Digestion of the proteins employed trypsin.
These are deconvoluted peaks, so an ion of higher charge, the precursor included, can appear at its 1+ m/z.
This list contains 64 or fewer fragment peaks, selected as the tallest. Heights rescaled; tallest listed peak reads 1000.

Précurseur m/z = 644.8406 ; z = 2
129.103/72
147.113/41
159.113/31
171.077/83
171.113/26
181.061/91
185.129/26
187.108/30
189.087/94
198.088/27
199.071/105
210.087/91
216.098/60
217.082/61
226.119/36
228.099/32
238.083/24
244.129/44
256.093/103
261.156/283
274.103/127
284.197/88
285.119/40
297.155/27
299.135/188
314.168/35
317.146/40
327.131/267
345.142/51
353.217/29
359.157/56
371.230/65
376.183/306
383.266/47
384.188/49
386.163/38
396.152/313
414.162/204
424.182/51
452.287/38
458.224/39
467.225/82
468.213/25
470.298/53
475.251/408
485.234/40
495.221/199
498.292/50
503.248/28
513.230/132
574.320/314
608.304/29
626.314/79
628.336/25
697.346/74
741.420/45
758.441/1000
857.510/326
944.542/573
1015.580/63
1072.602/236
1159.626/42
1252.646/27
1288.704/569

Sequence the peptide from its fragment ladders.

Precursor record: m/z 644.8406 | charge 2+ | neutral mass 1287.667 Da.

The y-ion series, read from the C-terminus, with a start of 19.018 (water plus a proton):
y1 147.113: +128.095 = K
y2 261.156: +114.043 = N
y3 376.183: +115.027 = D
y4 475.251: +99.068 = V
y5 574.320: +99.069 = V
y7 758.441: +184.121 = maybe A + L/I; order not shown
y8 857.510: +99.069 = V
y9 944.542: +87.032 = S
y10 1015.580: +71.038 = A
y11 1072.602: +57.022 = G
y12 1159.626: +87.024 = S
Gap from the last y ion to MH+: 129.05 = E

The b ions, taken from the N-terminus, build up from a proton (1.007):
b2 217.082: +216.075 = maybe D + T, or E + S; order not shown
b3 274.103: +57.021 = G
b4 345.142: +71.039 = A

Result: ESGASV[184.121 Da]VVDNK, incomplete where a mass is shown.

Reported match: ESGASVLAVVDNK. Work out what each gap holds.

Gap 184.121 -> LA (184.121)
Whole peptide: calculated 1287.667 Da, measured 1287.667.

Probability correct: 99%
Peak annotations:
147.113	y1
261.156	y2
376.183	y3
475.251	y4
574.320	y5
758.441	y7
857.510	y8
944.542	y9
1015.580	y10
1072.602	y11
1159.626	y12
217.082	b2
274.103	b3
345.142	b4
129.103	y1-18
244.129	y2-17
359.157	y3-17
458.224	y4-17
628.336	y6-17
741.420	y7-17
199.071	b2-18
256.093	b3-18
327.131	b4-18
414.162	b5-18
513.230	b6-18
626.314	b7-18
697.346	b8-18
189.087	a2
317.146	a4
159.113	int. SV-28
171.113	int. AV
185.129	int. LA
187.108	int. SV
198.088	int. SGA-18
216.098	int. SGA
284.197	int. VLA
371.230	int. ASVL
383.266	int. VLAV